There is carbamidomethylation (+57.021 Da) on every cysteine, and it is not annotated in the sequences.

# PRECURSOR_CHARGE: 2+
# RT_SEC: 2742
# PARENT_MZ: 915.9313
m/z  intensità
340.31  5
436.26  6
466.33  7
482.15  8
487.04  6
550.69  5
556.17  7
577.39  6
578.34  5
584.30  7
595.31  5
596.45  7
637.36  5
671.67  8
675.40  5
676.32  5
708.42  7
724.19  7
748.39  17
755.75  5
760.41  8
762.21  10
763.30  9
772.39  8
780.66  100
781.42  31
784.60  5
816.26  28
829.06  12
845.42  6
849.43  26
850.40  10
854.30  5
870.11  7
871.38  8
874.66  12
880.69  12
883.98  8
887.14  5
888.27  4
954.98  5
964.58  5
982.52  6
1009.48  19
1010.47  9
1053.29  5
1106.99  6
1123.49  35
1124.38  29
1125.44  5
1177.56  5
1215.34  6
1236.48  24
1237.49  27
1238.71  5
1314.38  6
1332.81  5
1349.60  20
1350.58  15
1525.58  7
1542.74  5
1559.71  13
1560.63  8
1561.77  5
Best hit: EAAPIIINCPDEM[+15.9949]DVK (prob. 0.99)
Modifications: oxidation on M13; Molecular formula: C77H127N19O28S2; Mass error: -3.2 ppm; Intensity explained: 55%; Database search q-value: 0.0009; Taxon: Trypanosoma cruzi; Residues the ladder does not order: E1-A2, P4-I5, P10-D11, E12-K16
Peak labels: b5 at 482.15, b6-H2O at 577.39, b6 at 595.31, y5 at 637.36, y11++ at 675.40, b7 at 708.42, y13++ at 780.66, y14++ at 816.26, y7 at 849.43, y7 isotope at 850.40, b9-H2O at 964.58, b9 at 982.52, y8 at 1009.48, y8 isotope at 1010.47, y9 at 1123.49, y9 isotope at 1124.38, b11-NH3 at 1177.56, y10 at 1236.48, y11 at 1349.60, y11 isotope at 1350.58, y13-NH3 at 1542.74, y13 at 1559.71, y13 isotope at 1560.63

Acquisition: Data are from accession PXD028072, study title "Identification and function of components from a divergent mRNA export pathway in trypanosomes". Source species: Trypanosoma cruzi Dm28c. Experimental condition: strain: Dm28c; genotype: wild type. Cleaved with trypsin. Which instrument? LTQ Orbitrap XL ETD. The fragment scans are low resolution (about ±0.5 m/z).